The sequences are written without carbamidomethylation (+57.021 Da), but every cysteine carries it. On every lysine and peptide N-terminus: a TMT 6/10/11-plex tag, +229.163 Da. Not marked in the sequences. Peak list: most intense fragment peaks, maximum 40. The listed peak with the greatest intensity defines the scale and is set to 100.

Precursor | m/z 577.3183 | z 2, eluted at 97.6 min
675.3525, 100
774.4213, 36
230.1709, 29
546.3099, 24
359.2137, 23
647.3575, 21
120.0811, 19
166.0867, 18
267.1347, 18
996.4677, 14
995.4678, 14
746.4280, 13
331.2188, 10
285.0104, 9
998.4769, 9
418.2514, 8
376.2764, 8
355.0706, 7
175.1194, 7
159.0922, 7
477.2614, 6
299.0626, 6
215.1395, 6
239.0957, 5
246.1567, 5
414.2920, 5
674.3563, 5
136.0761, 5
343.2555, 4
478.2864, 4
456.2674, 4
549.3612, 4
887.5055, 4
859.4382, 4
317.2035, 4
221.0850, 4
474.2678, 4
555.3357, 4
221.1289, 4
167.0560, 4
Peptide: STQEVITF
Match probability: 0.99
Elemental formula: C49[13C]4H85N10[15N]O17
Precursor mass error: -0.8 ppm
Cleavages seen: 7 of 7
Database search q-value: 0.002
Taxon: Saccharomyces cerevisiae
Precursor neutral mass: 1152.622 Da
Termini: one end was not made by the enzyme
Stretches of unproven order: none
Matched peaks:
675.3525, 100 (b(4))
774.4213, 36 (b(5))
230.1709, 29 (cleaved tag)
546.3099, 24 (b(3))
359.2137, 23 (n/a)
647.3575, 21 (a(4))
120.0811, 19 (immonium F)
166.0867, 18 (y(1))
267.1347, 18 (y(2))
996.4677, 14 (n/a)
995.4678, 14 (n/a)
746.4280, 13 (a(5))
331.2188, 10 (n/a)
285.0104, 9 (n/a)
998.4769, 9 (n/a)
418.2514, 8 (b(2))
376.2764, 8 (n/a)
355.0706, 7 (n/a)
175.1194, 7 (n/a)
159.0922, 7 (n/a)
477.2614, 6 (n/a)
299.0626, 6 (n/a)
215.1395, 6 (internal-IT)
239.0957, 5 (n/a)
246.1567, 5 (n/a)
414.2920, 5 (n/a)
674.3563, 5 (n/a)
136.0761, 5 (n/a)
343.2555, 4 (n/a)
478.2864, 4 (n/a)
456.2674, 4 (n/a)
549.3612, 4 (n/a)
887.5055, 4 (b(6))
859.4382, 4 (n/a)
317.2035, 4 (b(1))
221.0850, 4 (n/a)
474.2678, 4 (n/a)
555.3357, 4 (n/a)
221.1289, 4 (n/a)
167.0560, 4 (n/a)

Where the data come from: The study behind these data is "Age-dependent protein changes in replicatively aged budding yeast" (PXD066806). Species: Saccharomyces cerevisiae. Sample conditions: strain: BY4743 (diploid); material: isolated nuclei. Proteins were subjected to digestion with trypsin. The data come from Q Exactive.